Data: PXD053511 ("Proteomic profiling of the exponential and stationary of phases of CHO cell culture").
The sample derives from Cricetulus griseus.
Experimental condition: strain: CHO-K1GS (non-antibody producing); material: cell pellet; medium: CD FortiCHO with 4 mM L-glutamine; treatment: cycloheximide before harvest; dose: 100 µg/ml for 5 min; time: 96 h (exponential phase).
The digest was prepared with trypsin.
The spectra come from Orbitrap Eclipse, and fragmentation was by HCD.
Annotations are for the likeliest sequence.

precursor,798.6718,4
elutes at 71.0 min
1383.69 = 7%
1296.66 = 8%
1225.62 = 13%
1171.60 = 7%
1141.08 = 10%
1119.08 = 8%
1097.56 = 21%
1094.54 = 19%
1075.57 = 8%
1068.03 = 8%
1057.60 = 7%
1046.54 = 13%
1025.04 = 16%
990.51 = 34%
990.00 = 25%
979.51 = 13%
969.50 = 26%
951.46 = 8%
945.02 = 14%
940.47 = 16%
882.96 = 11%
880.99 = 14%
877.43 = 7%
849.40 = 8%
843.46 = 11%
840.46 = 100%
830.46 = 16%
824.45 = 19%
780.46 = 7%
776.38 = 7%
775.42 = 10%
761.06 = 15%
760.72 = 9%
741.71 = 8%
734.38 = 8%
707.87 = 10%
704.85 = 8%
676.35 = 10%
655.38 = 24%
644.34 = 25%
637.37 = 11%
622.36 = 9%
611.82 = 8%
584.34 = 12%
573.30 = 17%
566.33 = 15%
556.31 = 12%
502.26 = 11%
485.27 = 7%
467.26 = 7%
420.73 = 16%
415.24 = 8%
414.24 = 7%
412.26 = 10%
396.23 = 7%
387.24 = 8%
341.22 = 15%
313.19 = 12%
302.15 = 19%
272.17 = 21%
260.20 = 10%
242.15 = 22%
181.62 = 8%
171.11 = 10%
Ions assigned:
272.17	y2 +PR
502.26	y4 +TE
573.30	y5 +A
644.34	y6 +A
840.46	y8 +PV
420.73	y8^2+
969.50	y9 +E
1097.56	y10 +Q
1225.62	y11 +Q
1296.66	y12 +A
1383.69	y13 +S
171.11	b2 +AV
242.15	b3 +A
341.22	b4 +V
412.26	b5 +A
584.34	b7 +TA
655.38	b8 +A
566.33	b7-18
637.37	b8-18
Interpretation: AVAVATAAPATPAAISAATTTSAQQEPVAATEPR
P(correct): 90%
Runners-up: -
PTMs: none | Chemical formula: C136H227N39O49 | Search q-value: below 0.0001 | Observed mass: 3190.658 Da | Residues whose order the peaks leave open: A1-V2, T6-A7, P9-T21, P27-V28, T31-E32, P33-R34
Probably mixed in: LGMIVDKIDADKDGFVTEGELK (3+), giving y2 260.20, b3 302.15, b4 415.24, y6 676.35, y7 775.42, y9 979.51, y10 1094.54, b11 1171.60